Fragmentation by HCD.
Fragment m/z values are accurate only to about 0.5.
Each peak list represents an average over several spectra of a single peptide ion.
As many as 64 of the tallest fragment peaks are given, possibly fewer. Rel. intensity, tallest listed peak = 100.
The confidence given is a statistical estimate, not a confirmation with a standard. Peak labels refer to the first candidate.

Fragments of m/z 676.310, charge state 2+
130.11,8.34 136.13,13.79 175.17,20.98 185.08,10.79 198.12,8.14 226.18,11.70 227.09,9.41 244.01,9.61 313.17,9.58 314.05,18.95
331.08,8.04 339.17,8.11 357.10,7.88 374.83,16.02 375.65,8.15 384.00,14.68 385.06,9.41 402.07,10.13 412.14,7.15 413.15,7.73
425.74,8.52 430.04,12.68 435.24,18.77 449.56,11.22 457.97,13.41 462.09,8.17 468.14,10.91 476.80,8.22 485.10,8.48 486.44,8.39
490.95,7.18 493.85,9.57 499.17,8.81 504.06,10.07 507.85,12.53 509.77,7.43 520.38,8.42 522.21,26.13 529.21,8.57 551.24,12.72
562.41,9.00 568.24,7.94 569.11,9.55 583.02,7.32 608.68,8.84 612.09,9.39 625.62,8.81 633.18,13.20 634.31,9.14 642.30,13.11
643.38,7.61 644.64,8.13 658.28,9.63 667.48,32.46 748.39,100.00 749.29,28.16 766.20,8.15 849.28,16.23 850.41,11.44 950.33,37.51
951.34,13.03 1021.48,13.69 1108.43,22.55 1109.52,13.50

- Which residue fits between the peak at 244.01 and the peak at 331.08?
  Observed 87.07, residue mass 87.03, matched to serine (S).

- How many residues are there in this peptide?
  Its length is 12 residues.

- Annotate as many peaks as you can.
  175.17 (y1); 435.24 (y3); 522.21 (y4); 748.39 (y6); 374.83 (y6^2+); 849.28 (y7); 950.33 (y8); 1021.48 (y9); 1108.43 (y10); 244.01 (b2); 331.08 (b3); 402.07 (b4); 633.18 (y5-18); 226.18 (b2-18); 313.17 (b3-18); 314.05 (b3-17); 384.00 (b4-18); 485.10 (b5-18); 667.48 (precursor-18^2+); 136.13 (Imm-Y); 749.29 (y6 13C); 850.41 (y7 13C); 951.34 (y8 13C); 1109.52 (y10 13C)

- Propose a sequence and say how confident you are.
  QDSATTPESPYR
P(correct): 99%
Runners-up: nothing close